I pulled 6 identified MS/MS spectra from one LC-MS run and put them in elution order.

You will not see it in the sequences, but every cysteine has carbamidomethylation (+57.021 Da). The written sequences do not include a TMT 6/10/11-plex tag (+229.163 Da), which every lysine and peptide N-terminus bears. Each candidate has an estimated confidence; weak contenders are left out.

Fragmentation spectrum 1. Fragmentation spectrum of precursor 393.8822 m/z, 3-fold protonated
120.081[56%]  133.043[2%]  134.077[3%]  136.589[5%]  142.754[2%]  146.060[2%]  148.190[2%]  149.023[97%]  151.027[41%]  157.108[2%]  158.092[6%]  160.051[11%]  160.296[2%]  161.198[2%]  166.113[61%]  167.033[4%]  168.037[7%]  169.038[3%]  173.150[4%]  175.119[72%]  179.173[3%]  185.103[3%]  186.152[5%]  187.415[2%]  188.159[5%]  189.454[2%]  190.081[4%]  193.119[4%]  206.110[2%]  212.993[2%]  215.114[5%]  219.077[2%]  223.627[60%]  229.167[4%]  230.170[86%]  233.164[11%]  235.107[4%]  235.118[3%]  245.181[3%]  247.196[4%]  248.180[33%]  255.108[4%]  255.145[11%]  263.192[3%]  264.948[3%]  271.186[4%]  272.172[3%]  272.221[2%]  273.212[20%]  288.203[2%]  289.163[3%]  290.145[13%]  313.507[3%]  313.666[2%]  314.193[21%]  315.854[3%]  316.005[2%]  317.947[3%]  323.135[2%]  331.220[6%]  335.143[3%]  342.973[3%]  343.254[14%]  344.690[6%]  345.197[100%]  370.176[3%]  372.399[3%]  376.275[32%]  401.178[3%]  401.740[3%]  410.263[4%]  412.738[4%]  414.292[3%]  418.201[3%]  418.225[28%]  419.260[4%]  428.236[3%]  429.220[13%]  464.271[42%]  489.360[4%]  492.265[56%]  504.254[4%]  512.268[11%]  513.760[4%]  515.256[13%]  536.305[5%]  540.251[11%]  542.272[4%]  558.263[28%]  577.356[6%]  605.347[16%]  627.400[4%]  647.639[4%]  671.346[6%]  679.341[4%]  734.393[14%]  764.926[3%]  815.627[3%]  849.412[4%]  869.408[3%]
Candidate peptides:
1. DFLEDRR - confident, 99%
Molecular formula: C48[13C]4H83N14[15N]O16
Calculated mass: 1178.6247 Da
Taxon: Homo sapiens
Peak assignments: y1 (175.119), y2 (331.220), y2^2+ (166.113), y3^2+ (223.627), y5^2+ (344.690), y6^2+ (418.225), b1 (345.197), b2 (492.265), b3 (605.347), b4 (734.393), b5 (849.412), y1-H2O (157.108), y1-NH3 (158.092), y2-NH3 (314.193), y3-H2O (428.236), y3-NH3 (429.220), y3-NH3^2+ (215.114), y4-NH3 (558.263), y5-NH3 (671.346), a2 (464.271), a3 (577.356), int EDR (401.178), immonium F (120.081), whole tag (230.170)

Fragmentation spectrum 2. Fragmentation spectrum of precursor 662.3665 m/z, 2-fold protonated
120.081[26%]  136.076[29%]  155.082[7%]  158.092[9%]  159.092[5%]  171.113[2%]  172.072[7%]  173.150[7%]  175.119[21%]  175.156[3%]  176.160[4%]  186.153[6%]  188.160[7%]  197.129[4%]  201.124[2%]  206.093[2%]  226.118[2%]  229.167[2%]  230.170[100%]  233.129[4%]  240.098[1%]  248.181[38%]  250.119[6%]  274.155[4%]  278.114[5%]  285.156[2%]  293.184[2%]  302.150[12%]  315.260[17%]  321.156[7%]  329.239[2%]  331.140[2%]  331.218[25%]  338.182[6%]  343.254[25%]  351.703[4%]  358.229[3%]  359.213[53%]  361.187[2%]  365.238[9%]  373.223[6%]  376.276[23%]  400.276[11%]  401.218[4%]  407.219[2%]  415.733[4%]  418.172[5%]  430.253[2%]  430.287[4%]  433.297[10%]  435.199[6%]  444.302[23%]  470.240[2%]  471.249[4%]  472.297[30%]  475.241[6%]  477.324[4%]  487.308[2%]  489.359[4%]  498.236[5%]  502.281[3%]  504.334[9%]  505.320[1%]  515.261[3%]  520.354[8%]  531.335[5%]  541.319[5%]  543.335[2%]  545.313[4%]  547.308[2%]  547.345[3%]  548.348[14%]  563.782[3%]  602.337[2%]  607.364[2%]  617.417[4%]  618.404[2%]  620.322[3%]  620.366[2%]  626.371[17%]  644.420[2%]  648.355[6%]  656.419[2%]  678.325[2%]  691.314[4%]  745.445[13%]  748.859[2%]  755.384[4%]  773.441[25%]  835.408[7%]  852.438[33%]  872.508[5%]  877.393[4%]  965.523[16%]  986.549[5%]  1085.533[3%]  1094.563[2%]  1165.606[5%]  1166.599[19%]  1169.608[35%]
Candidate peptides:
1. ELPGFVNYR - confident, 99%
Molecular formula: C59[13C]4H95N14[15N]O16
Calculated mass: 1322.7186 Da
Taxon: Homo sapiens
Peak assignments: y1 (175.119), y2 (338.182), y6 (755.384), y7 (852.438), y8 (965.523), b1 (359.213), b2 (472.297), b4 (626.371), b5 (773.441), b6 (872.508), b7 (986.549), y1-NH3 (158.092), y2-NH3 (321.156), y3-NH3 (435.199), y7-NH3 (835.408), a1 (331.218), a2 (444.302), a5 (745.445), int PGF (302.150), int FVN (361.187), int PGFV (401.218), int PGFVN (515.261), int PGFVNY (678.325), immonium F (120.081), immonium Y (136.076), whole tag (230.170)

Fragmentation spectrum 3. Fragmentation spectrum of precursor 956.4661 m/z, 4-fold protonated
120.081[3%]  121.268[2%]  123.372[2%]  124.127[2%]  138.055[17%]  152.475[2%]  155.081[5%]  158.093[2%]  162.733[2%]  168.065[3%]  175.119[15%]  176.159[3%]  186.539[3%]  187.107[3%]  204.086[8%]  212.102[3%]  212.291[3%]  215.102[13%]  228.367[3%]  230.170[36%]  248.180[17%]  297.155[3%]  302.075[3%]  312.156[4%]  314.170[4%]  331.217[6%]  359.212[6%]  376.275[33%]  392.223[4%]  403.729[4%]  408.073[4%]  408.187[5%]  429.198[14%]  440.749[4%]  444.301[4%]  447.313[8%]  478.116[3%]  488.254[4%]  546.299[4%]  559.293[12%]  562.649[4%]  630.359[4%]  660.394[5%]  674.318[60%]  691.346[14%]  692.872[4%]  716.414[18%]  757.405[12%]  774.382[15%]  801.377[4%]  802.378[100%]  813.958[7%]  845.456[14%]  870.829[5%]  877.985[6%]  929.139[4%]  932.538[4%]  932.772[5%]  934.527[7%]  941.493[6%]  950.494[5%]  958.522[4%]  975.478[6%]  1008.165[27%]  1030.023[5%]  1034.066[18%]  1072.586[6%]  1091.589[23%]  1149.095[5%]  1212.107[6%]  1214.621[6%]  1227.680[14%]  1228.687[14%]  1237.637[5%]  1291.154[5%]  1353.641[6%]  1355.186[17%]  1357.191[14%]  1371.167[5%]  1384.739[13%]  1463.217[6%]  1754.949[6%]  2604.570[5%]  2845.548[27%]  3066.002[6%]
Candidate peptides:
1. EEADQPPSCGPEDDAQLQLALSLSREEHDK - fairly confident, 90%
Molecular formula: C154[13C]8H258N42[15N]2O60S
Calculated mass: 3821.8420 Da
Taxon: Homo sapiens
Peak assignments: y1 (376.275), y4 (757.405), y12^2+ (813.958), y13 (1754.949), y13^2+ (877.985), y14^2+ (934.527), y16^2+ (1034.066), y17^2+ (1091.589), y18^2+ (1149.095), y24^3+ (975.478), b1 (359.212), b2 (488.254), b3 (559.293), b4 (674.318), b5 (802.378), a1 (331.217), a5 (774.382), whole tag (230.170)

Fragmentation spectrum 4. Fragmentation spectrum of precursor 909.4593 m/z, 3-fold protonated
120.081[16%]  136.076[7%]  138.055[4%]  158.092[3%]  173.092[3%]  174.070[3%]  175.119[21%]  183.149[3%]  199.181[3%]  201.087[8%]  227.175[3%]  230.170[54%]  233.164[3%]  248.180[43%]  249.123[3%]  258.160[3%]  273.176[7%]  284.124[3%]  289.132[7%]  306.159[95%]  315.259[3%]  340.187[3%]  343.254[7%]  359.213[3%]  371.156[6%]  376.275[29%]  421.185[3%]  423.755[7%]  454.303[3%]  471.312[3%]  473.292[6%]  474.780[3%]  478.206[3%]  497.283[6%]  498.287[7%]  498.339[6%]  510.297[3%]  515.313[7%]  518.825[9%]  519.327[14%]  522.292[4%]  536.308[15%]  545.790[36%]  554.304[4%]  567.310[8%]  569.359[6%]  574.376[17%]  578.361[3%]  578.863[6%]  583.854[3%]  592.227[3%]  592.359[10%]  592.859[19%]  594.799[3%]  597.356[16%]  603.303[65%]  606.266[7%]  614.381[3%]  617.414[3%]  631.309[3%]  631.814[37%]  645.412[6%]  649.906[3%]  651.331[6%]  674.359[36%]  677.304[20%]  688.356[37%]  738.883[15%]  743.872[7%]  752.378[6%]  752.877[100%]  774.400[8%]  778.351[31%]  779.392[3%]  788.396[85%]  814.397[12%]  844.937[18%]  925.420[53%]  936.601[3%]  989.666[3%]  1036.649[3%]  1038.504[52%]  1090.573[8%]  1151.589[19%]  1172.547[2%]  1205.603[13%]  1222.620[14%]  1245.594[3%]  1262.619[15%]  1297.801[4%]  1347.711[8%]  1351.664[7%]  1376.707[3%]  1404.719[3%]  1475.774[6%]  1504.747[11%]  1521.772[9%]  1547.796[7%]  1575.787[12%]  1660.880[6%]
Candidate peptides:
1. ERVPYTDDGLEAIIFTAQGDMR - confident, 99%
Molecular formula: C116[13C]4H189N30[15N]O39S
Calculated mass: 2725.3584 Da
Taxon: Homo sapiens
Peak assignments: y1 (175.119), y2 (306.159), y3 (421.185), y4 (478.206), y5 (606.266), y6 (677.304), y7 (778.351), y8 (925.420), y9 (1038.504), y10 (1151.589), y11 (1222.620), y12 (1351.664), y14 (1521.772), b1 (359.213), b2 (515.313), b2^2+ (258.160), b3 (614.381), b7 (1090.573), b7^2+ (545.790), b8 (1205.603), b8^2+ (603.303), b9 (1262.619), b9^2+ (631.814), b10^2+ (688.356), b11 (1504.747), b11^2+ (752.877), b12 (1575.787), b12^2+ (788.396), b13^2+ (844.937), y1-NH3 (158.092), y2-NH3 (289.132), y14-H2O^2+ (752.378), b2-NH3 (498.287), b3-NH3 (597.356), b9-NH3 (1245.594), b11-H2O^2+ (743.872), b12-H2O^2+ (779.392), a12 (1547.796), int TA (173.092), int II-CO (199.181), int EA (201.087), int II (227.175), int FT (249.123), int PYTDD (592.227), immonium F (120.081), immonium Y (136.076), whole tag (230.170)

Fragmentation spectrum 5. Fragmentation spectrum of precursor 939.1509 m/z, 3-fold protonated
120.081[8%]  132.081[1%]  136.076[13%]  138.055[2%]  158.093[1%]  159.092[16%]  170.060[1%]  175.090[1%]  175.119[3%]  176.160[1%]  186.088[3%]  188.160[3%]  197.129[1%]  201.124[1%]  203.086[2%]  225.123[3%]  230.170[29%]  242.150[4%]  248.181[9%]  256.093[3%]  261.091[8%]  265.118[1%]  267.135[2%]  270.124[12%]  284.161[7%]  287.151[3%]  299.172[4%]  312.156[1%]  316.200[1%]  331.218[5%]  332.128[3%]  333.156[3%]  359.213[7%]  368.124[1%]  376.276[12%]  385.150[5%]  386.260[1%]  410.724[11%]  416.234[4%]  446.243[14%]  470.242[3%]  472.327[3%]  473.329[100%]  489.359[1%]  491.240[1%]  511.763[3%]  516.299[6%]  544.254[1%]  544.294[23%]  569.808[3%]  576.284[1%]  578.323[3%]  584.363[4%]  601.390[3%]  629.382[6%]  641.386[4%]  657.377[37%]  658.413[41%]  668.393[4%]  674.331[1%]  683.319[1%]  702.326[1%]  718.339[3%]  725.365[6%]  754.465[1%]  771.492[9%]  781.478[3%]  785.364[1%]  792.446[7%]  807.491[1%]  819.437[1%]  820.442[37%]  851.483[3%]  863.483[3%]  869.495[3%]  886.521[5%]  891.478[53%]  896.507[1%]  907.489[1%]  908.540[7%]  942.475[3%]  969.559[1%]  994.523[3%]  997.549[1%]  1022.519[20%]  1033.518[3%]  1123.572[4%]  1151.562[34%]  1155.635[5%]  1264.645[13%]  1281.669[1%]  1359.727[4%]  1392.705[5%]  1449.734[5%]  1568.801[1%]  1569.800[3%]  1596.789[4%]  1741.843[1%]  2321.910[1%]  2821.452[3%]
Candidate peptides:
1. EGQLYAMELQGFWM(ox)DIGQPK - fairly confident, 90%
Molecular formula: C122[13C]8H197N27[15N]2O36S2
Calculated mass: 2814.4127 Da
Taxon: Homo sapiens
Peak assignments: y1 (376.276), y2 (473.329), y3 (601.390), y4 (658.413), y5 (771.492), y6 (886.521), b1 (359.213), b2 (416.234), b3 (544.294), b4 (657.377), b5 (820.442), b6 (891.478), b7 (1022.519), b8 (1151.562), b9 (1264.645), b10 (1392.705), b11 (1449.734), b12 (1596.789), y3-NH3 (584.363), y4-NH3 (641.386), y5-NH3 (754.465), y6-NH3 (869.495), y7-CH4SO (969.559), y8-CH4SO (1155.635), y10-CH4SO (1359.727), a1 (331.218), a3 (516.299), a4 (629.382), a5 (792.446), a6 (863.483), a7 (994.523), a8 (1123.572), a12 (1568.801), int GQ-CO (158.093), int AM-CO (175.090), int GQ (186.088), int AM (203.086), int QL (242.150), int ME (261.091), int GQL (299.172), int AME (332.128), int QGF (333.156), int LQGF (446.243), immonium F (120.081), immonium Y (136.076), immonium W (159.092), whole tag (230.170)

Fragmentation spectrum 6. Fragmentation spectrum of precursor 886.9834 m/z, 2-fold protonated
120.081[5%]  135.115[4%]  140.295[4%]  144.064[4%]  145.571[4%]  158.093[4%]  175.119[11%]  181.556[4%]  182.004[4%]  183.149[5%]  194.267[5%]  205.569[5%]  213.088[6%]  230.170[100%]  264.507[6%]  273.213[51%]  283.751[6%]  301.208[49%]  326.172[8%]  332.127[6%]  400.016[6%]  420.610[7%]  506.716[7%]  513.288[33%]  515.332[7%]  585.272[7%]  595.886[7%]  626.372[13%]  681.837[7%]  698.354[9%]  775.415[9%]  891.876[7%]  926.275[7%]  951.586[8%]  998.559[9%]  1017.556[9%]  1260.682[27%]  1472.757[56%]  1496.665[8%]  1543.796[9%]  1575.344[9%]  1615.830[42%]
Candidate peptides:
1. APDLMQIMEAVLGR - fairly confident, 90%
Molecular formula: C74[13C]4H134N19[15N]O22S2
Calculated mass: 1771.9528 Da
Taxon: Homo sapiens
Peak assignments: y1 (175.119), y5 (515.332), y7 (775.415), y11 (1260.682), y13 (1472.757), b1 (301.208), b3 (513.288), b4 (626.372), b7 (998.559), y1-NH3 (158.093), a1 (273.213), int PD (213.088), int PDL (326.172), int MEA (332.127), int PDLMQ (585.272), int PDLMQI (698.354), whole tag (230.170)

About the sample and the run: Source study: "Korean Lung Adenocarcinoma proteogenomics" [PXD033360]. The sample under study is from Homo sapiens. Sample conditions: material: lung tissue; clinical group: never-smoker lung adenocarcinoma without EGFR or ALK alteration; extract: tryptic peptides, high-pH reversed-phase fraction, global proteome; fraction: 4. Proteolysis was carried out with trypsin. Spectra were acquired by HCD fragmentation; the instrument was Q Exactive.